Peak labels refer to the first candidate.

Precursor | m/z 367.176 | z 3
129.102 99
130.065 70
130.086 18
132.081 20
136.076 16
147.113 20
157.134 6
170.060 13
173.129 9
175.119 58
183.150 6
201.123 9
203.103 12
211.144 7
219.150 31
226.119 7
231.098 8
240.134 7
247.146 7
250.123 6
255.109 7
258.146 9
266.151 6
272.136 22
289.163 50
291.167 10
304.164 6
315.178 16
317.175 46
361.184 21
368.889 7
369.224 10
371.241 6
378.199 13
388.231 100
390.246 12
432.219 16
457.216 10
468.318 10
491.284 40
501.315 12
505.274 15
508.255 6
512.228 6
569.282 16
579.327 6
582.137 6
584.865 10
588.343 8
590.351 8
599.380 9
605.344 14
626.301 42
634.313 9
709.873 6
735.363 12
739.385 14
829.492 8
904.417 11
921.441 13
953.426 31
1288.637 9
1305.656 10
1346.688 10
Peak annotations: 175.119 = y1 | 304.164 = y2 | 432.219 = y3 | 569.282 = y4 | 626.301 = y5 | 739.385 = y6 | 457.216 = y8++ | 361.184 = y6-H2O++
Peptide: WCAIGHQER
How sure: 0.99
Modifications: none; Molecular formula: C47H70N16O13S; Calculated mass: 1098.5029 Da; Explained intensity: 16%; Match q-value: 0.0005; Protein match: Serotransferrin (TF, Q29443); Order not fixed by the main ion series: C2-A3
Apparently also in the isolation window: IKDIAWTEDSKR (4+, m/z 366.20): 390.246 = y3 | 505.274 = y4 | 634.313 = y5 | 735.363 = y6 | 921.441 = y7

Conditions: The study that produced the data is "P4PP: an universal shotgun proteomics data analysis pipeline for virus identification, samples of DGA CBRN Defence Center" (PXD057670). Sample details: strain: Vero; material: cell culture supernatant; extract: SP3 bead-based trypsin digest. The proteins had been digested by trypsin. Which instrument? Q Exactive.